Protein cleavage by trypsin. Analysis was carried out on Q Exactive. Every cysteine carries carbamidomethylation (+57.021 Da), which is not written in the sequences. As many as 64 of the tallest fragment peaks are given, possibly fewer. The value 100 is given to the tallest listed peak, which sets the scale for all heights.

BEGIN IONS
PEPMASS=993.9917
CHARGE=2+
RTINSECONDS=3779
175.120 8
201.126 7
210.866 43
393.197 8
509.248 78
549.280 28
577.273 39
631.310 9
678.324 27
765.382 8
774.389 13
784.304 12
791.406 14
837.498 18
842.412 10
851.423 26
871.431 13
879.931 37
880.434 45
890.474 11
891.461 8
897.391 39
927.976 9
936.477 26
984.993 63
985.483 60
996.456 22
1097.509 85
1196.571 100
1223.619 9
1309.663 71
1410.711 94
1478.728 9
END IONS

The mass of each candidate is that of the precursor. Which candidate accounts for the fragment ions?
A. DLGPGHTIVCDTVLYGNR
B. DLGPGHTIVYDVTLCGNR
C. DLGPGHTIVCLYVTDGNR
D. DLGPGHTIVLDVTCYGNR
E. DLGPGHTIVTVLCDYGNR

Option E.

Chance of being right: 99%
Ions assigned:
- y1 +R, 175.120
- y4 +YGN, 509.248
- y6 +CD, 784.304
- y7 +L, 897.391
- y8 +V, 996.456
- y9 +T, 1097.509
- y10 +V, 1196.571
- y11 +I, 1309.663
- y12 +T, 1410.711
- y13²⁺ +H, 774.389
- y15²⁺ +PG, 851.423
- y16²⁺ +G, 879.931
- y17²⁺ +L, 936.477
- b6, 577.273
- b7 +T, 678.324
- b8 +I, 791.406
- b9 +V, 890.474
- b14, 1478.728
- y13-H2O²⁺, 765.382
- y15-H2O²⁺, 842.412
- y16-NH3²⁺, 871.431
- y17-NH3²⁺, 927.976
- a2, 201.126
- a6, 549.280
- p-H2O²⁺, 984.993
- p-NH3²⁺, 985.483
- y16²⁺+i, 880.434